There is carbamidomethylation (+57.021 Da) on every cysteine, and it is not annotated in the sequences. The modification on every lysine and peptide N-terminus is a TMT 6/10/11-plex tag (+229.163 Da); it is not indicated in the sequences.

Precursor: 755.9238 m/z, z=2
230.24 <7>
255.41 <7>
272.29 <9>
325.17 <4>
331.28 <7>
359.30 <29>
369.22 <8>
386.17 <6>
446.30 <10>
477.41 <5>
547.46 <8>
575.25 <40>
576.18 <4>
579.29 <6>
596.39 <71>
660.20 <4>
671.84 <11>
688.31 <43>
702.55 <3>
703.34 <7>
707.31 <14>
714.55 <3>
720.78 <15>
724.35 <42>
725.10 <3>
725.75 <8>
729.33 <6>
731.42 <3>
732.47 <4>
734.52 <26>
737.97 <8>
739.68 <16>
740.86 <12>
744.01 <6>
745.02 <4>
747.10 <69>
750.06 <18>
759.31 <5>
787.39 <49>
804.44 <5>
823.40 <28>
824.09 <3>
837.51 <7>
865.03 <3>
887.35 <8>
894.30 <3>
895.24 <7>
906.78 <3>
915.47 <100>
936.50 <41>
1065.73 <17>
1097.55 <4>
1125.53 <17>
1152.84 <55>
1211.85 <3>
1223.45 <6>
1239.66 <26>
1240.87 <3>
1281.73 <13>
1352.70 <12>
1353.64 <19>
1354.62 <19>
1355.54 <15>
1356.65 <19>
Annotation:
ion	m/z
y2 +PR	272.29
y3 +N	386.17
y5 +PI	596.39
y6 +Q	724.35
y7 +V	823.40
y8 +L	936.50
y9 +E	1065.73
y10 +S	1152.84
b1 +E	359.30
b2 +S	446.30
b3 +E	575.25
b4 +L	688.31
b5 +V	787.39
b6 +Q	915.47
b8 +PI	1125.53
b9 +N	1239.66
y3-NH3	369.22
y5-NH3	579.29
y6-NH3	707.31
a1	331.28
a8	1097.55
precursor-H2O^2	747.10
b3 isotope	576.18
Best candidate: ESELVQPINPR
Reliability: very strong
Chemical formula: C63[13C]4H112N17[15N]O21; Precursor error: -1.6 ppm; Share of listed intensity explained: 67%; Bonds covered: 8 of 10; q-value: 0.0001; Measured neutral mass: 1509.833 Da

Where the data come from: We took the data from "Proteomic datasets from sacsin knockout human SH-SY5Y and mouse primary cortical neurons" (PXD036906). The specimen is from Mus musculus. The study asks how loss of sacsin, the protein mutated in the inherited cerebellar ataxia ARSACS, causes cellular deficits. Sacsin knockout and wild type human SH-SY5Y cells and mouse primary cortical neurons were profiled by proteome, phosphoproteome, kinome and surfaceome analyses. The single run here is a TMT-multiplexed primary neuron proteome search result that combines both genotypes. Digestion of the proteins employed trypsin. Fragmented by CID. Expect fragment mass errors of up to 0.5 m/z.